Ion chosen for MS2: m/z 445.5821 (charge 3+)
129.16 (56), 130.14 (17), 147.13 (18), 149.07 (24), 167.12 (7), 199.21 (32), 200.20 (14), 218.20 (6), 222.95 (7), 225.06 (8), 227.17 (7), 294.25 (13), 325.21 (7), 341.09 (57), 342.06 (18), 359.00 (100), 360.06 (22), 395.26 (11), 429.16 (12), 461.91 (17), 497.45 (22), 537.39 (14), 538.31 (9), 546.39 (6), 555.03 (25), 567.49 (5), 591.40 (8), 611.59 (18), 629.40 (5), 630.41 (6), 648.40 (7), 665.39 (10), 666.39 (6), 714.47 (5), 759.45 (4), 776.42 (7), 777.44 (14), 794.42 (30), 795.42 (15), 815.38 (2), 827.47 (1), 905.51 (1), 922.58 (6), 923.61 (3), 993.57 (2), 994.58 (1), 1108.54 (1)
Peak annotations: 129.16 y1-H2O, 147.13 y1, 199.21 a2, 227.17 b2, 294.25 y2, 395.26 y3, 461.91 y8 2+ or b9-H2O 2+, 497.45 y9 2+, 537.39 y5, 555.03 y10 2+, 611.59 y11 2+, 648.40 y6-NH3, 665.39 y6, 776.42 y7-H2O, 777.44 y7-NH3, 794.42 y7, 795.42 y7 M+1, 993.57 y9, 994.58 y9 M+1, 1108.54 y10
Assignment: LLDAKEQAATFK
Confidence in the match: 99%
Error: +0.2 ppm; Intensity explained: 47%; Cleavages seen: 9 of 11; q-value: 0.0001; Protein: ATP-dependent RNA helicase DHX29 (DHX29, Q7Z478); Location: 271-282; Measured neutral mass: 1333.724 Da; Residues whose order the peaks leave open: A4-K5

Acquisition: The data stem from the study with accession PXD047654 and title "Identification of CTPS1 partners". Species sampled: Homo sapiens. The sample: strain: HEK293T; material: cells; extract: GFP-Trap immunoprecipitate, on-bead tryptic digest. Digestion protease: trypsin. Setup: Orbitrap Fusion, HCD. Low-resolution MS/MS; allow 0.5 m/z on fragment masses.